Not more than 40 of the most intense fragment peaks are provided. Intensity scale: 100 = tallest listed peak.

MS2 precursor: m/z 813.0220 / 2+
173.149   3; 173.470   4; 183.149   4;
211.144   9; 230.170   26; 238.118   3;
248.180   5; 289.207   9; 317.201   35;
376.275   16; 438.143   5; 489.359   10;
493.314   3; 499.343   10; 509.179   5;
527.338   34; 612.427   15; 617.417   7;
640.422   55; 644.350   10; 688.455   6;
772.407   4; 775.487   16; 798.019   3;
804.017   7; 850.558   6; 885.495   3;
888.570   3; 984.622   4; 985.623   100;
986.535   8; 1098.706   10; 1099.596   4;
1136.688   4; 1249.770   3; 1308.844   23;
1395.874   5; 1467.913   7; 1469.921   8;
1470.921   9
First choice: [TMT6plex]-SPIIPISAQLK[TMT6plex], probability 99%
Modified residues: a TMT 6/10/11-plex tag on the N-terminus and a TMT 6/10/11-plex tag on K11
Formula: C70[13C]8H135N15[15N]2O19
Monoisotopic mass: 1624.0329 Da
Mass error: -2.1 ppm
Bonds covered: 9 of 10
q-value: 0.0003
Taxon: Chaetomium thermophilum
Measured neutral mass: 1624.029 Da
Residues whose order the peaks leave open: P2-I3
Interpreted peaks: 183.149 -> internal-PI-CO, 211.144 -> internal-PI, 230.170 -> cleaved tag, 289.207 -> a1, 317.201 -> b1, 376.275 -> y1, 489.359 -> y2, 493.314 -> y7++, 499.343 -> a3, 527.338 -> b3, 612.427 -> a4, 617.417 -> y3, 640.422 -> b4, 688.455 -> y4, 775.487 -> y5, 804.017 -> prec-H2O++, 850.558 -> b6, 888.570 -> y6, 985.623 -> y7, 1098.706 -> y8, 1136.688 -> b9, 1249.770 -> b10, 1308.844 -> y10

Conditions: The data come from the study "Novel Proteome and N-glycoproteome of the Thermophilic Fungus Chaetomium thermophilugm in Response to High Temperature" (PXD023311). Biological source: Thermochaetoides thermophila. Experimental condition: strain: CGMCC 3.17990; material: mycelium; medium: CCM medium; time: 3 days growth; temperature: 30, 50 and 55 °C mixed in one TMT set; fraction: 12. Protease used: trypsin. The instrument was Q Exactive Plus, and the fragmentation method was HCD.